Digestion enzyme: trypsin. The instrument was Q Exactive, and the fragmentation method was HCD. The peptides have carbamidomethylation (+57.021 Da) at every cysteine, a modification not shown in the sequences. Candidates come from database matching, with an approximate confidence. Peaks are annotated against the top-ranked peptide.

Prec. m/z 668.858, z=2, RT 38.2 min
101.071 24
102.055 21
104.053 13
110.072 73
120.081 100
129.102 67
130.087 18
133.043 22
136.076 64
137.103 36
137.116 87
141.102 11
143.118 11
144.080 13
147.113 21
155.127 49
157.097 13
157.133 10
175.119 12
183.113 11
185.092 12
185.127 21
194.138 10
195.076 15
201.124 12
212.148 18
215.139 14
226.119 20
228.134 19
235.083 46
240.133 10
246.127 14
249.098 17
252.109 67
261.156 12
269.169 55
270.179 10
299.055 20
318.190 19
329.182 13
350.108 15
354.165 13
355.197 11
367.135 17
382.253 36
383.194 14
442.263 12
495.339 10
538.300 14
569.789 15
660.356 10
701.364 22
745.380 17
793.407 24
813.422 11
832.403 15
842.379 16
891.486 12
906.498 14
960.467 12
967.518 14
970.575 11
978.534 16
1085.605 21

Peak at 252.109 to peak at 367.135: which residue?
Between the peaks lies a gap of 115.026, matching aspartate (D), for which the residue mass is 115.027.

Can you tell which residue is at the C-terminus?
K (lysine).

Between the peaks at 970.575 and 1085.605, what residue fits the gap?
The distance between the peaks is 115.030, which fits the residue mass of aspartate (D), 115.027.

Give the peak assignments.
y1 +K[+8.0142]	155.13
y2 +G	212.15
y3 +G	269.17
y4 +I	382.25
y5 +I	495.34
y10	970.58
y11 +D	1085.61
b2 +NH	252.11
b3 +D	367.14
b8	842.38
y1-18	137.12
y2-18	194.14
b2-17	235.08
b3-17	350.11
IGG internal	228.13
SAGL internal	329.18
imm. H	110.07
imm. F	120.08

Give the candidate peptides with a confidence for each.
NHDFSAGLIIGGK[+8.0142] [0.99]

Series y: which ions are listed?
y1, y2, y3, y4, y5, y10 and y11.